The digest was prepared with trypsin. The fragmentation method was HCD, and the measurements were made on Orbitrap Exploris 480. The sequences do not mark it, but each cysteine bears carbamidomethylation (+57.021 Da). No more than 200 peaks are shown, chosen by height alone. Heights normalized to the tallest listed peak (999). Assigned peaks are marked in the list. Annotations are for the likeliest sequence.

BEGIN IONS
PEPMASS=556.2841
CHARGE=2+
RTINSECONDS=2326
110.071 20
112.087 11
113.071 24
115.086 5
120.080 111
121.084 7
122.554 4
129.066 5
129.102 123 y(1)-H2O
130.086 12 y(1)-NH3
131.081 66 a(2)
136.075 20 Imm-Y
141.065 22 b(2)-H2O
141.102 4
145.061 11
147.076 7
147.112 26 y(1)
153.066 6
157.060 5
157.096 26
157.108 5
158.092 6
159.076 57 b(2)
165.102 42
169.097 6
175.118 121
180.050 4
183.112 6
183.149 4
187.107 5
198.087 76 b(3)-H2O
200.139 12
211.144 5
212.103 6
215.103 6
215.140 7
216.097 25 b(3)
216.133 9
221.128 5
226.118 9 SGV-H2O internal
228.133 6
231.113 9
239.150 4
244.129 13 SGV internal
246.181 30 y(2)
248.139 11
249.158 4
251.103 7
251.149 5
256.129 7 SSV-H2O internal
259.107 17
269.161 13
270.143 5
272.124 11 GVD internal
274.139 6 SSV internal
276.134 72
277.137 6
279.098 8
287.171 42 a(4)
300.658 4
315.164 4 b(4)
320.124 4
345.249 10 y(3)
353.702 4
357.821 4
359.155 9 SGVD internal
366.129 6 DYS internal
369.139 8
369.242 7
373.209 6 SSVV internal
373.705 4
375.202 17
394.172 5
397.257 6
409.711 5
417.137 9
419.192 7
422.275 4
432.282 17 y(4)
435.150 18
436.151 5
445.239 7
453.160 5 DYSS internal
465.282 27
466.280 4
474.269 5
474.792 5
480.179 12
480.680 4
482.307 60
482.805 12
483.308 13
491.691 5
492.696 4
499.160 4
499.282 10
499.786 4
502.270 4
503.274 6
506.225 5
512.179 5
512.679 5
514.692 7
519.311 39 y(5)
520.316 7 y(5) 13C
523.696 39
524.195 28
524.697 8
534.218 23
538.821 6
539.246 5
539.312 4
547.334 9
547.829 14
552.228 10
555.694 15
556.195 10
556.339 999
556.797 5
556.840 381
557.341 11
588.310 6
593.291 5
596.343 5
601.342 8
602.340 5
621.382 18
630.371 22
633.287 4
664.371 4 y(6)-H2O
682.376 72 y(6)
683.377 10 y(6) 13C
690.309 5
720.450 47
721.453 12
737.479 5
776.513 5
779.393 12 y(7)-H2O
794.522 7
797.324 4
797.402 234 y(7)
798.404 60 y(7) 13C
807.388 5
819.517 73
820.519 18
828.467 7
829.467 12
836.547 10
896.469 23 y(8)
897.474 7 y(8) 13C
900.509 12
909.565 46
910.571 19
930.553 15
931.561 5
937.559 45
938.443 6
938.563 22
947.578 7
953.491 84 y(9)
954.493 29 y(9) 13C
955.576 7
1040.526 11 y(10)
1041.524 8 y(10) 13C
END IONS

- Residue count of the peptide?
  11 residues.

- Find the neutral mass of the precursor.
  Neutral mass = 2 × (m/z − 1.00728) = 1110.554 Da.

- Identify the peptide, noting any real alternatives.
  ASGVDYSSVVK
Certainty: firm

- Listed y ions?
  y1, y2, y3, y4, y5, y6, y7, y8, y9 and y10.

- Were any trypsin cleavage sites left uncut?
  There are none.

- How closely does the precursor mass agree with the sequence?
  m/z calculated: 556.2851. Resulting error: -1.8 ppm.